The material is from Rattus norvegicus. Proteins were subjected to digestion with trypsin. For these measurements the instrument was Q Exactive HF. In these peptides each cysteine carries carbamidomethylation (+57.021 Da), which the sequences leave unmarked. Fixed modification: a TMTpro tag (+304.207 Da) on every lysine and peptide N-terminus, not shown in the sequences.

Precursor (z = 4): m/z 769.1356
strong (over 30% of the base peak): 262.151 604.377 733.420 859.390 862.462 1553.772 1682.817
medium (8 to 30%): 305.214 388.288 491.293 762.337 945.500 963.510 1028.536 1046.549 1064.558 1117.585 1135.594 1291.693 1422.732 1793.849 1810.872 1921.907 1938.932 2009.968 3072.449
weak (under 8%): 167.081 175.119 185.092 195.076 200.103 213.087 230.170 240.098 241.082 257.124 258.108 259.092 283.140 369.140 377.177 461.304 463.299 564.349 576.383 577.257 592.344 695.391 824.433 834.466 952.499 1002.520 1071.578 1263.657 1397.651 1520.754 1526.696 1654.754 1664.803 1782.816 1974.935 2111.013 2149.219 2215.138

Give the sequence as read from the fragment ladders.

Precursor at m/z 769.1356 and 4+, hence neutral mass 3072.513 Da.

With water plus a proton (19.018) as the starting point, the y ladder from the C-terminus reads:
y1 175.119: +156.101 = R
y2 262.151: +87.032 = S
y3 377.177: +115.026 = D
y5 577.257: +200.080 = possibly A + E (order not shown)
y7 762.337: +185.080 = possibly A + N, or G + Q (order not shown)
y8 859.390: +97.053 = P
y9 1291.693: +432.303 = K(+304.21)
y10 1422.732: +131.039 = M
y11 1553.772: +131.040 = M
y12 1682.817: +129.045 = E
y13 1810.872: +128.055 = Q
y14 1938.932: +128.060 = Q
y15 2009.968: +71.036 = A
y16 2111.013: +101.045 = T
Going from the last y ion to the whole peptide (MH+): 962.51 = a gap (residues unknown)

b ions read from the N-terminal end; the starting point is a proton (1.007):
b1 491.293: +490.286 = W with the terminal +304.21
b2 604.377: +113.084 = L/I
b3 733.420: +129.043 = E
b4 862.462: +129.042 = E
b5 963.510: +101.048 = T
b6 1064.558: +101.048 = T
b7 1135.594: +71.036 = A
b8 1263.657: +128.063 = Q
b10 1520.754: +257.097 = possibly A + W, or C(+57.02) + P, or E + Q (order not shown)
b(n) 2215.138: +694.384 = a gap (residues unknown)

The steps fix WLEETTAQQEMMKP{185.080}{200.080}DSR, where a mass stands for residues that they leave open. Read L as L or I.

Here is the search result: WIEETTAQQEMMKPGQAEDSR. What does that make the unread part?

Gap 185.080 -> GQ (185.080)
Gap 200.080 -> AE (200.080)
The whole peptide comes to 3072.514 Da, against 3072.513 measured.

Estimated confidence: 99%
Fragment matches:
y1	175.119
internal-AQ	200.103
internal-QE-H2O	240.098
internal-EE-H2O	241.082
internal-QQ	257.124
internal-QE	258.108
internal-EE	259.092
y2	262.151
internal-PGQ	283.140
cleaved tag	305.214
y3	377.177
a1	463.299
b1	491.293
internal-MK	564.349
a2	576.383
y5	577.257
b2	604.377
internal-MMK	695.391
b3	733.420
y7	762.337
internal-EMMK	824.433
a4	834.466
y8	859.390
b4	862.462
b5-H2O	945.500
b5	963.510
b6-H2O	1046.549
b6	1064.558
b7-H2O	1117.585
b7	1135.594
b8	1263.657
y9	1291.693
y10	1422.732
b10	1520.754
y11	1553.772
y12-H2O	1664.803
y12	1682.817
y13-NH3	1793.849
y13	1810.872
y14-NH3	1921.907
y14	1938.932
y15	2009.968
y16	2111.013
b13	2215.138